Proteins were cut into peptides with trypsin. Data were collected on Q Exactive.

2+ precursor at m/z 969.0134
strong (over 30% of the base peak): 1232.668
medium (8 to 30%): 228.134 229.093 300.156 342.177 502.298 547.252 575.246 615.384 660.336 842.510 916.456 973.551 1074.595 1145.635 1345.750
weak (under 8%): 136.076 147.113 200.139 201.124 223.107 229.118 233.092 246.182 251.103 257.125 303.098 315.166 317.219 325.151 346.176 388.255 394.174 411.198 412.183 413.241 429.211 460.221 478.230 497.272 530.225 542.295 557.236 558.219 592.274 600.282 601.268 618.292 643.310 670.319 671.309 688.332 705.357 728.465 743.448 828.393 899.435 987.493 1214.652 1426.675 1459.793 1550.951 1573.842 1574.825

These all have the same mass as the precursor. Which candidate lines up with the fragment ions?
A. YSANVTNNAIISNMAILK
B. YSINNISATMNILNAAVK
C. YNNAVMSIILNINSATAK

(B)

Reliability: near certain
Assigned peaks: 1232.668 (y12+); 1074.595 (y10+); 1145.635 (y11+); 1345.750 (y13+); 615.384 (y6+); 502.298 (y5+); 342.177 (internal INN); 973.551 (y9+); 575.246 (b5-NH3+); 229.093 (internal NN); 842.510 (y8+); 228.134 (internal IN); 592.274 (b5+); 388.255 (y4+); 251.103 (b2+); 1459.793 (y14+); 136.076 (immonium Y); 233.092 (b2-H2O+); 705.357 (b6+); 346.176 (b3-H2O+); 728.465 (y7+); 688.332 (b6-NH3+); 1573.842 (y15+); 460.221 (b4-H2O+); 201.124 (internal SI); 1214.652 (y12-H2O+); 317.219 (y3+); 223.107 (a2+); 315.166 (internal SIN); 429.211 (internal SINN); 246.182 (y2+); 147.113 (y1+); 200.139 (internal IN-CO); 478.230 (b4+); 257.125 (internal NAA)